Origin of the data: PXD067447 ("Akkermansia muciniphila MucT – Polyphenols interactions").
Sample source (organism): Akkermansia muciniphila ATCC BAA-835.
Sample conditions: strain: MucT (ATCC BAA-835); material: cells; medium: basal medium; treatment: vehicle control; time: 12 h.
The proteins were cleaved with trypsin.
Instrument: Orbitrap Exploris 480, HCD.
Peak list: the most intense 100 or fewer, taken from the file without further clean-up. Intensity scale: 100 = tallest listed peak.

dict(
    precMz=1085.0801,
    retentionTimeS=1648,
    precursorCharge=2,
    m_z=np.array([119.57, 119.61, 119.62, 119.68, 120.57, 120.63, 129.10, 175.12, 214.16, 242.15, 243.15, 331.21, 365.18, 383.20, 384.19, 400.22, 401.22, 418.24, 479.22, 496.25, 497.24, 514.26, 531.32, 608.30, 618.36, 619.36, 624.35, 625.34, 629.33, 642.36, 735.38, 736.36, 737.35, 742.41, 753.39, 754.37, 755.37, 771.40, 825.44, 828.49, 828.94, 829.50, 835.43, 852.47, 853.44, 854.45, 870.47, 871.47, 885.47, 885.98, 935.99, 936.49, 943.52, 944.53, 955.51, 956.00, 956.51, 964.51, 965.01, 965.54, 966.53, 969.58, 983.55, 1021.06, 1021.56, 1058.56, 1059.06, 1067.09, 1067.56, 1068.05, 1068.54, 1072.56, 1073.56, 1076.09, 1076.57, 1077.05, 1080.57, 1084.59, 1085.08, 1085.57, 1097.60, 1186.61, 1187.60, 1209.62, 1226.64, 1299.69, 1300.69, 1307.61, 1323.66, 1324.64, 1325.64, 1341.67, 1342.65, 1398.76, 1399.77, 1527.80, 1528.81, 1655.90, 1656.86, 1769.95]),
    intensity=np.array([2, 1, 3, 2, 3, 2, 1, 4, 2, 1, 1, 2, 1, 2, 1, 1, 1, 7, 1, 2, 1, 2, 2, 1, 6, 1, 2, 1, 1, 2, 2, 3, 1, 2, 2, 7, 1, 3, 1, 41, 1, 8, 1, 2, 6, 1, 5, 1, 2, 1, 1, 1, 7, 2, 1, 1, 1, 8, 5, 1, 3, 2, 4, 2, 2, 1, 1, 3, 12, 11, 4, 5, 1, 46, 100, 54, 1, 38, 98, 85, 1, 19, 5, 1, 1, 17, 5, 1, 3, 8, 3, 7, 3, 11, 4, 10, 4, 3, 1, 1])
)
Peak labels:
  175.12 y1 +R
  331.21 y3 +GV
  418.24 y4 +S
  531.32 y5 +I
  618.36 y6 +S
  828.49 y8 +PI
  943.52 y9 +D
  1072.56 y10 +E
  1186.61 y11 +N
  1299.69 y12 +I
  1398.76 y13 +V
  1527.80 y14 +E
  1655.90 y15 +K
  1769.95 y16 +N
  885.47 y16(2+)
  935.99 y17(2+) +T
  964.51 y18(2+) +G
  1021.06 y19(2+) +L
  242.15 b2 +QL
  400.22 b4 +GT
  514.26 b5 +N
  642.36 b6 +K
  771.40 b7 +E
  870.47 b8 +V
  983.55 b9 +I
  1097.60 b10 +N
  1226.64 b11 +E
  1341.67 b12 +D
  401.22 y4-NH3
  955.51 y18-H2O(2+)
  383.20 b4-NH3
  496.25 b5-H2O
  497.24 b5-NH3
  624.35 b6-H2O
  625.34 b6-NH3
  753.39 b7-H2O
  754.37 b7-NH3
  853.44 b8-NH3
  965.54 b9-H2O
  966.53 b9-NH3
  1080.57 b10-NH3
  1323.66 b12-H2O
  1324.64 b12-NH3
  214.16 a2
  1076.57 p-NH3(2+)
  1085.08 p(2+)
  243.15 internal NK
  619.36 y6 13C
  755.37 b7-NH3 13C
  829.50 y8 13C
  854.45 b8-NH3 13C
  871.47 b8 13C
  885.98 y16(2+) 13C
  936.49 y17(2+) 13C
  944.53 y9 13C
  965.01 y18(2+) 13C
  1021.56 y19(2+) 13C
  1073.56 y10 13C
  1085.57 p(2+) 13C
  1187.60 y11 13C
  1300.69 y12 13C
  1325.64 b12-NH3 13C
  1399.77 y13 13C
  1528.81 y14 13C
Likeliest peptide: QLGTNKEVINEDPISISGVR
Est. probability: 99%
Runners-up: none in contention
Mods: none
Molecular formula: C92H157N27O33
Precursor neutral mass: 2168.146 Da